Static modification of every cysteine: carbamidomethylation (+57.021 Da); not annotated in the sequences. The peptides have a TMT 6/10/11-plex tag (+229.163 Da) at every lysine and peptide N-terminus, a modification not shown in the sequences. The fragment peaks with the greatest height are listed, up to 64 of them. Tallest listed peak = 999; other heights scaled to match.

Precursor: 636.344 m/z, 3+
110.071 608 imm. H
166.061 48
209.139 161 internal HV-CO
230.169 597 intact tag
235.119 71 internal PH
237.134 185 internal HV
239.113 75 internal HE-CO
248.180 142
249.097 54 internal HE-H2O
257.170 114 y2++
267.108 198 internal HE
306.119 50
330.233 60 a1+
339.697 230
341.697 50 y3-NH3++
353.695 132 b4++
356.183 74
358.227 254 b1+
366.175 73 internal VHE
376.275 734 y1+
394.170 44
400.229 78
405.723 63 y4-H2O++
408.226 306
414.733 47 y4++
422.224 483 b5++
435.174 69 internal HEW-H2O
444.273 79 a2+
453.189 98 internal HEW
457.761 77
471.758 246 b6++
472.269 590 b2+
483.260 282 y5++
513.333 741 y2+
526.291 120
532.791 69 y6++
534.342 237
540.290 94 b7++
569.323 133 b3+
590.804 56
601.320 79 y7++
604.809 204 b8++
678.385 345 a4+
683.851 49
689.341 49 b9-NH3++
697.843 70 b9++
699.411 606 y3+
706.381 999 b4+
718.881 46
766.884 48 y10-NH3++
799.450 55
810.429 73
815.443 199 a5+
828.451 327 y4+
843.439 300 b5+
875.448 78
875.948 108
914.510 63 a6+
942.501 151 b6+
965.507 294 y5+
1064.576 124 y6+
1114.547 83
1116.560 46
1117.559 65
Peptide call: QNPHHVHEWHK
Confidence: confident
Modifications: only the fixed ones
Measured neutral mass: 1906.010 Da
Residues the ladder does not order: none

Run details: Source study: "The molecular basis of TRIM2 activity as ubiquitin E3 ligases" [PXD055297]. The study's record names Homo sapiens and Mus musculus. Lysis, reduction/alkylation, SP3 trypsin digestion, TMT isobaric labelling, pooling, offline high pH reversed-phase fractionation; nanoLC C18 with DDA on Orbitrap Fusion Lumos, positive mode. Experimental condition: method: TMT isobaric labelling, high pH reversed-phase fractionation, nanoLC-MS/MS DDA; fraction: fraction 11. Digestion: trypsin. Dissociation method: HCD.